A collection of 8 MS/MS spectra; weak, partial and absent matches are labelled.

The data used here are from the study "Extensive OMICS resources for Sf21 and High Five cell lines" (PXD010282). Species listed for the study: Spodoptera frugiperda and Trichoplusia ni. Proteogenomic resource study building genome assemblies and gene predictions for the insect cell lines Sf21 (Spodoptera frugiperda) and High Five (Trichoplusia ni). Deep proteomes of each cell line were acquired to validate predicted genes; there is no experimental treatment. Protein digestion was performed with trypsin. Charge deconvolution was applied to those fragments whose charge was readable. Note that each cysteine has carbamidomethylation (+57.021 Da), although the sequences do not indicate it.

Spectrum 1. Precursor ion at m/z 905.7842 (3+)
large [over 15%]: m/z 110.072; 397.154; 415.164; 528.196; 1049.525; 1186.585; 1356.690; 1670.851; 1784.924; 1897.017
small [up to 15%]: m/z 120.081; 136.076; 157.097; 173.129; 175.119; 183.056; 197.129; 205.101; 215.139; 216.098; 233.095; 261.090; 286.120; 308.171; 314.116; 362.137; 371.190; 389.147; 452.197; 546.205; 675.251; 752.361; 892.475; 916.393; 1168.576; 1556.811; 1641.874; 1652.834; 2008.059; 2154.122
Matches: {"QLVN[Deamidated]TTMGIKTKQNNIETTSM[Oxidation]ESK as its M+2 isotope": "long shot", "Q[Deamidated]LVNTTMGIKTKQNNIETTSM[Oxidation]ESK as its M+2 isotope": "long shot", "QLVNTTMGIKTKQN[Deamidated]NIETTSM[Oxidation]ESK as its M+2 isotope": "long shot", "QLVNTTMGIKTKQNN[Deamidated]IETTSM[Oxidation]ESK as its M+2 isotope": "long shot"}
Precursor neutral mass: 2714.331 Da (M+2 peak)
Peak assignments, assuming the first: {"b17-H2O": 1897.017}

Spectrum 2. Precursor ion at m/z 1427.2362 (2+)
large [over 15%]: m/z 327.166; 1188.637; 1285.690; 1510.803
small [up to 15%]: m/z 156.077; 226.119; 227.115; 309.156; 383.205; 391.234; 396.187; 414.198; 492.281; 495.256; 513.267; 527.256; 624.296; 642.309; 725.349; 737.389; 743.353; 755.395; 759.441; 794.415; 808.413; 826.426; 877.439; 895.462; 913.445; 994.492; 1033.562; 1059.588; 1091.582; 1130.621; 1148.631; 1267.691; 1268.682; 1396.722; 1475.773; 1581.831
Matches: {"TSELSPQTSVELAPQPPPVTGPIGSGVAH": "near certain"}
Molecular formula: C125H201N33O43 | Calculated monoisotopic mass: 2852.4556 Da | Share of listed intensity explained: 81% | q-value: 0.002 | Precursor neutral mass: 2852.458 Da
Peak assignments: {"y1": 156.077, "int. PQ": 226.119, "y2": 227.115, "int. PQT-H2O": 309.156, "int. PQT": 327.166, "y4": 383.205, "int. PPPV": 391.234, "int. SPQT": 414.198, "int. PPPVT": 492.281, "int. PQTSV": 513.267, "y6": 527.256, "int. PQTSVE": 642.309, "b7-H2O": 725.349, "y8": 737.389, "b7": 743.353, "y9": 794.415, "y10": 895.462, "y12": 1091.582, "y13": 1188.637, "y14-H2O": 1267.691, "y26++": 1268.682, "y14": 1285.690, "y15-NH3": 1396.722, "y16": 1510.803, "y17": 1581.831}

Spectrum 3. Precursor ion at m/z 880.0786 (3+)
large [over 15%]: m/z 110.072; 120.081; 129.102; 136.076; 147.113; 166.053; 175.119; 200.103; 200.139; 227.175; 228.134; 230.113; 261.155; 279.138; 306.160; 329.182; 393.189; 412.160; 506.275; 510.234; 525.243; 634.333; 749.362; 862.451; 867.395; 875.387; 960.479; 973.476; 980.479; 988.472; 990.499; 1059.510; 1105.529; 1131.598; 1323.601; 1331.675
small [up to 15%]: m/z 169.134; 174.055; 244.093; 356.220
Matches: {"YTEHSTVGLAQQW[Dioxidation]DQLDQLSMR": "very likely"}
Molecular formula: C112H172N32O40S | Calculated monoisotopic mass: 2637.2129 Da | Share of listed intensity explained: 57% | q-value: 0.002 | Precursor neutral mass: 2637.214 Da
Peak assignments: {"immonium H": 110.072, "immonium Y": 136.076, "y1": 175.119, "int. AQ": 200.103, "int. DQ": 244.093, "y2": 306.160, "int. QLS": 329.182, "y3": 393.189, "y4": 506.275, "y5": 634.333, "y6": 749.362, "y7": 862.451, "b8": 875.387, "a9": 960.479, "y8-NH3": 973.476, "b9": 988.472, "y8": 990.499, "b10": 1059.510, "y9": 1105.529, "y10": 1323.601}

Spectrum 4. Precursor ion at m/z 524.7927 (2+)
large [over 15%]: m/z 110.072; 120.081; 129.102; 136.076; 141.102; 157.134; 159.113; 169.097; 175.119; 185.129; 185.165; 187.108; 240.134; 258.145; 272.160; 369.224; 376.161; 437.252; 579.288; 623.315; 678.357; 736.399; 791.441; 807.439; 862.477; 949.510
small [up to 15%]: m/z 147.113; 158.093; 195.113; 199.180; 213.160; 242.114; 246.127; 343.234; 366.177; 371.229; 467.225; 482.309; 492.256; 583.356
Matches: {"VSALVSVW[Dioxidation]R": "very likely"}
Molecular formula: C47H77N13O14 | Calculated monoisotopic mass: 1047.5713 Da | Share of listed intensity explained: 67% | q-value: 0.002 | Precursor neutral mass: 1047.571 Da
Peak assignments: {"int. AL-CO": 157.134, "y1-NH3": 158.093, "a2": 159.113, "b2-H2O": 169.097, "y1": 175.119, "int. AL": 185.129, "int. LV-CO": 185.165, "b2": 187.108, "int. LV": 213.160, "b3-H2O": 240.134, "b3": 258.145, "int. SAL": 272.160, "a4": 343.234, "b4": 371.229, "y2-NH3": 376.161, "y3": 492.256, "y4": 579.288, "y5": 678.357, "y6": 791.441, "y7": 862.477, "y8": 949.510}

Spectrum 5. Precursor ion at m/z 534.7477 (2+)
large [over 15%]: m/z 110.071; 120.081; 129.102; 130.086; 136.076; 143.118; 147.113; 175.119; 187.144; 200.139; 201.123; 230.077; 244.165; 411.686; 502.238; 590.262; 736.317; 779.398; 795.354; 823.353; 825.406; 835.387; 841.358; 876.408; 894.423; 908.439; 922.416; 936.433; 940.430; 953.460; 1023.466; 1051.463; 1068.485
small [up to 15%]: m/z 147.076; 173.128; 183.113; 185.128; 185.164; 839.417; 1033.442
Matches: {"DNVTELIVQ and a calcium ion in place of two protons (+37.947 Da), position not fixed by the fragments": "long shot", "QVDEYAESK": "long shot"}
The fragments do not clearly separate these candidates.
Precursor neutral mass: 1067.481 Da
Peak assignments, assuming the first: {"y1": 147.076, "b2": 230.077, "a7": 795.354, "b7": 823.353, "y7": 839.417, "a8": 894.423, "b8": 922.416, "y8-NH3": 936.433, "y8": 953.460, "precursor": 1068.485}

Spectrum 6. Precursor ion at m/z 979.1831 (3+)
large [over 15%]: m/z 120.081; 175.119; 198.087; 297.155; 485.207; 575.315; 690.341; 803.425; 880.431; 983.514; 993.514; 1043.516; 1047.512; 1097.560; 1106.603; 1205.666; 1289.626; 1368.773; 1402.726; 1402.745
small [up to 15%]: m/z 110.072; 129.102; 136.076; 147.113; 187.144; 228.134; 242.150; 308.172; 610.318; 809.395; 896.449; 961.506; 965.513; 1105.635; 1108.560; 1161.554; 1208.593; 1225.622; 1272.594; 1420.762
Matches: {"LGHPQEFALLVQSIIQNPM[Oxidation]LN[Deamidated]GETIR": "near certain"}
Molecular formula: C130H211N35O40S | Calculated monoisotopic mass: 2934.5273 Da | Share of listed intensity explained: 75% | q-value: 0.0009 | Species: Spodoptera frugiperda | Precursor neutral mass: 2934.527 Da
Peak assignments: {"immonium H": 110.072, "immonium F": 120.081, "y1": 175.119, "int. VQ": 228.134, "int. IQ": 242.150, "b3": 308.172, "y5": 575.315, "y6": 690.341, "y7": 803.425, "b7": 809.395, "b8": 880.431, "y9-CH4SO": 983.514, "b9": 993.514, "y9": 1047.512, "y10-CH4SO": 1097.560, "b10": 1106.603, "y10": 1161.554, "b11": 1205.666, "y11-CH4SO": 1225.622, "y11-NH3": 1272.594, "y11": 1289.626, "b13-H2O": 1402.745, "b13": 1420.762}

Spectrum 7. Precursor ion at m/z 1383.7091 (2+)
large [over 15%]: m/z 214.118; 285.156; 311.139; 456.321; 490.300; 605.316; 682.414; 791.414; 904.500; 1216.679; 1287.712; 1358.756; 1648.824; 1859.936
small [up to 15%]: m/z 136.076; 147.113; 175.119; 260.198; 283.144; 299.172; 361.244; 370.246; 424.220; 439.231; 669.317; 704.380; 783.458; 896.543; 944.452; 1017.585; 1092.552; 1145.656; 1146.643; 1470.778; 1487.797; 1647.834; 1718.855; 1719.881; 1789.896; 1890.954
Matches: {"YFILQEQMLEVDCSILTPEPVLK as its M+1 isotope": "very likely"}
Molecular formula: C126H201N27O38S2 | Calculated monoisotopic mass: 2764.4067 Da | Share of listed intensity explained: 25% | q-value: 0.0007 | Precursor neutral mass: 2765.404 Da (M+1 peak)
Peak assignments: {"immonium Y": 136.076, "y1": 147.113, "y2": 260.198, "a2": 283.144, "b2": 311.139, "b3": 424.220, "y4": 456.321, "y6": 682.414, "y7": 783.458, "y14-H2O++": 791.414, "y8": 896.543, "y13": 1470.778}

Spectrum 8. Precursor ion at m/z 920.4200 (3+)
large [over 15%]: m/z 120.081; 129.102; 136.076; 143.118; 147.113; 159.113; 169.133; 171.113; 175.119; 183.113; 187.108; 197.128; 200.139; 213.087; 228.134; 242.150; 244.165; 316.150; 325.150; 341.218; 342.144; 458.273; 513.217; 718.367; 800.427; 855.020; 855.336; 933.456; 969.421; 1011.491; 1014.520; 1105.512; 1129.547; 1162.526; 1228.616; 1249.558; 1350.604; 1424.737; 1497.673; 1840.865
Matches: {"QVNITDDNSLLTDDSDATEMHTPPK as its M+2 isotope": "long shot", "QVNITDDN[Deamidated]SLLTDDSDATEMHTPPK as its M+1 isotope": "long shot", "QVN[Deamidated]ITDDNSLLTDDSDATEMHTPPK as its M+1 isotope": "long shot"}
Deamidation and a 13C precursor both add about 1 Da.
Precursor neutral mass: 2758.238 Da (M+2 peak)
Peak assignments, assuming the first: {"y1-H2O": 129.102, "y1": 147.113, "y3++": 171.113, "a2": 200.139, "b2": 228.134, "y2": 244.165, "b3-NH3": 325.150, "y3": 341.218, "b9-H2O": 969.421, "y9": 1011.491}